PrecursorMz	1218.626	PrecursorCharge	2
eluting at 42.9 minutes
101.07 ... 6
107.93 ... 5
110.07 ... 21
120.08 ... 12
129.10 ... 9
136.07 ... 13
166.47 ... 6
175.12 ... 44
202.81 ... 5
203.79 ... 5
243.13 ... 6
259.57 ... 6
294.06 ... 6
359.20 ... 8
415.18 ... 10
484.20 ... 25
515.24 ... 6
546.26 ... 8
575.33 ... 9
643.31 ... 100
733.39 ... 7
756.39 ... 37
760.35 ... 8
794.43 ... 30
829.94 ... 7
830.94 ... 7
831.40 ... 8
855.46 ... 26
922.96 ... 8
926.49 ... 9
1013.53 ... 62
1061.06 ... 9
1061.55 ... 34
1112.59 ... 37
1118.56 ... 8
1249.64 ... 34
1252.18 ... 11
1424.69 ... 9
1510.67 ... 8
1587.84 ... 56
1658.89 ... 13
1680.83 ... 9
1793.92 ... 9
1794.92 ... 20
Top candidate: SIN[+0.9840]GELYAPLQHVSAVLPGGAADR
Certainty: firm
Modifications: deamidation on N3
Elemental formula: C107H170N30O35
Calculated mass: 2435.2445 Da
Intensity explained: 78%
Bonds covered: 13 of 23
Source protein: Sorting nexin-27 (SNX27, Q96L92)
Residues: 69-92
Observed mass: 2435.237 Da
Order not shown by the fragments: S1-I2, G4-Y7, P9-Q11, G19-D23
Annotation: 101.07 (imm Q), 110.07 (imm H), 136.07 (imm Y), 175.12 (y1), 243.13 (internal EL), 415.18 (internal IN[+0.9840]GE), 484.20 (b5-H2O), 546.26 (y6), 575.33 (internal PLQHV), 643.31 (y7), 756.39 (y8), 760.35 (b7-H2O), 794.43 (y16++), 829.94 (y17++), 831.40 (b8-H2O), 855.46 (y9), 926.49 (y10), 1013.53 (y11), 1061.06 (y21++), 1112.59 (y12), 1118.56 (y22++), 1249.64 (y13), 1587.84 (y16), 1658.89 (y17), 1680.83 (b16), 1793.92 (b17)

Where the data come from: The sample was taken from Homo sapiens. Ion dissociation was performed by HCD.